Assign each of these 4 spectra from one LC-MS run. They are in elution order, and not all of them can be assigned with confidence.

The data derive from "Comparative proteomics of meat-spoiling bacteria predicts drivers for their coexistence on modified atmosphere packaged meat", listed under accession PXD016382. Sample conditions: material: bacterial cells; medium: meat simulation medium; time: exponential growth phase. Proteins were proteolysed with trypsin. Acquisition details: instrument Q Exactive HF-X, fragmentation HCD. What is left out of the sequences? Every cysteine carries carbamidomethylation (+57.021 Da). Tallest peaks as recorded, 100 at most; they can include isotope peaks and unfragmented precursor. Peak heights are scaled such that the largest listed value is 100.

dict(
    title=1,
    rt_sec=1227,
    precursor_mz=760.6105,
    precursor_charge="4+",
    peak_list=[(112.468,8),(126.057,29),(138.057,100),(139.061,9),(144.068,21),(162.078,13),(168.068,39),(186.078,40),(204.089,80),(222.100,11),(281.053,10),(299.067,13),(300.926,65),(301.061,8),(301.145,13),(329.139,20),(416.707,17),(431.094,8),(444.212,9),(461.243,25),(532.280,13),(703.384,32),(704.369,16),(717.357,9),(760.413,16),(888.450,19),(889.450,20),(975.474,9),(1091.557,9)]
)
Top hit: no peptide assigned

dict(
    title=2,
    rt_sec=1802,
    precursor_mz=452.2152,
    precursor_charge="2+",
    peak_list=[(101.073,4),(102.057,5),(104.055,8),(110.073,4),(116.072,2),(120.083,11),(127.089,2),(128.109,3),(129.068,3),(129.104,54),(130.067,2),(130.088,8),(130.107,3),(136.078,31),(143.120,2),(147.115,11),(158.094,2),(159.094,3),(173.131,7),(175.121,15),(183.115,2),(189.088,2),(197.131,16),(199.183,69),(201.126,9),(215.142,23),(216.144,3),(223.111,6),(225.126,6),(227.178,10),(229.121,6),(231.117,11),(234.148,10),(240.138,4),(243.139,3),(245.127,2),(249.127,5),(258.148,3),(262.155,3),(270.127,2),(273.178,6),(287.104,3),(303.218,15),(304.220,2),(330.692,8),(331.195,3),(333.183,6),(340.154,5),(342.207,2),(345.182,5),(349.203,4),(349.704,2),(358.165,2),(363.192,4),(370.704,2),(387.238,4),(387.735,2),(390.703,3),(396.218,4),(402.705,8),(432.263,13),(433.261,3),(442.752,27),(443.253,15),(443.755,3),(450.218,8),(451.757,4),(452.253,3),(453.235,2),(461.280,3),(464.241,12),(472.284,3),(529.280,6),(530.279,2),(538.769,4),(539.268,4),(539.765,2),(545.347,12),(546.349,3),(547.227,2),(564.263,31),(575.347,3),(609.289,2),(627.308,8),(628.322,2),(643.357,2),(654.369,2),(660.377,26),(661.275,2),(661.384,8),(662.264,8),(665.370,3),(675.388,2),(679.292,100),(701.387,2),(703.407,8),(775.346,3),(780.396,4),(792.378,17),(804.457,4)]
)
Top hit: EFYTESK (85%); something unlisted (15%)
Error: +15.1 ppm
Cleavages seen: 5 of 6
Peak identities:
102.06	a1
120.08	imm. F
129.10	y1-H2O
130.09	y1-NH3
130.11	y1-H2O 13C
136.08	imm. Y
147.12	y1
234.15	y2
249.13	a2
345.18	y3-H2O
363.19	y3
464.24	y4
627.31	y5
Further peaks fit a co-eluting peptide: ELDLEKR, charge 2, m/z 451.76; its peaks: y1 175.12, b2 243.14, y2 303.22, b3 358.17, y3 432.26, y4 545.35, y5 660.38

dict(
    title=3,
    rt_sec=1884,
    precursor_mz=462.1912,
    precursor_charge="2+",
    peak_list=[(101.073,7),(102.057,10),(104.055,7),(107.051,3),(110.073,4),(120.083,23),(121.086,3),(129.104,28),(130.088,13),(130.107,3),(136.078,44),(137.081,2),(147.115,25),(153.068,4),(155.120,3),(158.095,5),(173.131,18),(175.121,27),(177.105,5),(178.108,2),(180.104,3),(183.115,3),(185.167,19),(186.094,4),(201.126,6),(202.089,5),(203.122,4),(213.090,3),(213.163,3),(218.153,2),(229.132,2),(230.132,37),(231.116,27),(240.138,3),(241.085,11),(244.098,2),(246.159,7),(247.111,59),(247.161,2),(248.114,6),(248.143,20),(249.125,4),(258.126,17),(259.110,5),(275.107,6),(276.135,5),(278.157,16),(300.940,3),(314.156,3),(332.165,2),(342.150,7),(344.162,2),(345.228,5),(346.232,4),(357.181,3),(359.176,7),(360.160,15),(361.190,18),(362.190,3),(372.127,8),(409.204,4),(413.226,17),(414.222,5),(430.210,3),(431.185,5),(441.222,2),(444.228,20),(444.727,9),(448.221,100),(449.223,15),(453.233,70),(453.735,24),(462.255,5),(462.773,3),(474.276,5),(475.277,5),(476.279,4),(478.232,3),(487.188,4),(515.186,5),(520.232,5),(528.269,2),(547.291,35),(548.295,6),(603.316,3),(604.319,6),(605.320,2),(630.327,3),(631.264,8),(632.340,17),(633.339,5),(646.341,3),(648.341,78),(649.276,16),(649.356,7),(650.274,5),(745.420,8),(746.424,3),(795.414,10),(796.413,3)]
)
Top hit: unknown

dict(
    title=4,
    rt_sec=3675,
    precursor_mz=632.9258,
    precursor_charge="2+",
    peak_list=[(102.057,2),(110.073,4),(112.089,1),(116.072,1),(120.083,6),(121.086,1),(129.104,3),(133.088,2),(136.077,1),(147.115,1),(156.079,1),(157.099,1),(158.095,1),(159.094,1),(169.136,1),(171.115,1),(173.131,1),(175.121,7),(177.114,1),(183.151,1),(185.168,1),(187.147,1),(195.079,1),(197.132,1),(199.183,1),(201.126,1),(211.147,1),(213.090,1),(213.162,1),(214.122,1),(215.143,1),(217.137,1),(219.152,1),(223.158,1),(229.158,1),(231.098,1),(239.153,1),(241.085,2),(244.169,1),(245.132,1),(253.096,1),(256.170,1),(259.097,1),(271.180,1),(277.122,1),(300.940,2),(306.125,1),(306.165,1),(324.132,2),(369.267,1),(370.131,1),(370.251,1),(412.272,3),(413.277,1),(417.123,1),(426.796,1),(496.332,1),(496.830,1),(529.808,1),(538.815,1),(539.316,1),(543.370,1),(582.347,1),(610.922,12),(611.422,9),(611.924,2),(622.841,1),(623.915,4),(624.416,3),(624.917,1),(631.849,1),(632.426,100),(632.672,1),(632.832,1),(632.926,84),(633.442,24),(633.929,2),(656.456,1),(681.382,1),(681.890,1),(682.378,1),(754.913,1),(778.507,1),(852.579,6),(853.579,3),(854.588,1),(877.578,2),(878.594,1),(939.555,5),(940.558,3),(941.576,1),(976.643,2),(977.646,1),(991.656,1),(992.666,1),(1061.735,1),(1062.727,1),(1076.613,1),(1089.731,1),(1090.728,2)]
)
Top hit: unassigned